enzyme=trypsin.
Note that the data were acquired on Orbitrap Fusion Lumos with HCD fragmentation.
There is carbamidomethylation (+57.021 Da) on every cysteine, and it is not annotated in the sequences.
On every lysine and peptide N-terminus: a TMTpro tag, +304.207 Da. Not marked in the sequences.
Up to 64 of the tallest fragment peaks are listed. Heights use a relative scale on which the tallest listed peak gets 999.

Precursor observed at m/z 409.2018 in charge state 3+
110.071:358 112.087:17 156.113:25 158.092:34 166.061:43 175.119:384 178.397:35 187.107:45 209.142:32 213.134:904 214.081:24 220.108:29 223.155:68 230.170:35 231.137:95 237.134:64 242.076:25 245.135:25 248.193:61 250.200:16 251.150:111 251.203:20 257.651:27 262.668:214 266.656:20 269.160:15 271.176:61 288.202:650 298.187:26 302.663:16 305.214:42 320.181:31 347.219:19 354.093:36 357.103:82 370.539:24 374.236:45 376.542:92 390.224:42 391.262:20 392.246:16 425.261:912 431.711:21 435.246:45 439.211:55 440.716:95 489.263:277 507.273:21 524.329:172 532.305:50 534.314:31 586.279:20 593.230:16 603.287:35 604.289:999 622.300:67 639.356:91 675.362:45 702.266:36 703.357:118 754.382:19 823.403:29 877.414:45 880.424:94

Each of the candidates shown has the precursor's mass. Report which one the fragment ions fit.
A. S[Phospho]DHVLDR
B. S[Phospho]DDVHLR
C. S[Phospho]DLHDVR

The peptide is S[Phospho]DDVHLR (B).

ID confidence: confident
Peaks accounted for: [(110.071, "immonium H"), (112.087, "immonium R-NH3"), (158.092, "y1-NH3+"), (175.119, "y1+"), (209.142, "int. VH-CO"), (213.134, "y3++"), (223.155, "int. HL-CO"), (237.134, "int. VH"), (251.150, "int. HL"), (262.668, "y4++"), (271.176, "y2-NH3+"), (288.202, "y2+"), (305.214, "cleaved tag"), (320.181, "y5++"), (376.542, "precursor-H3PO4+++"), (425.261, "y3+"), (489.263, "b2-H3PO4+"), (524.329, "y4+"), (604.289, "b3-H3PO4+"), (639.356, "y5+"), (702.266, "b3+"), (703.357, "b4-H3PO4+"), (754.382, "y6+")]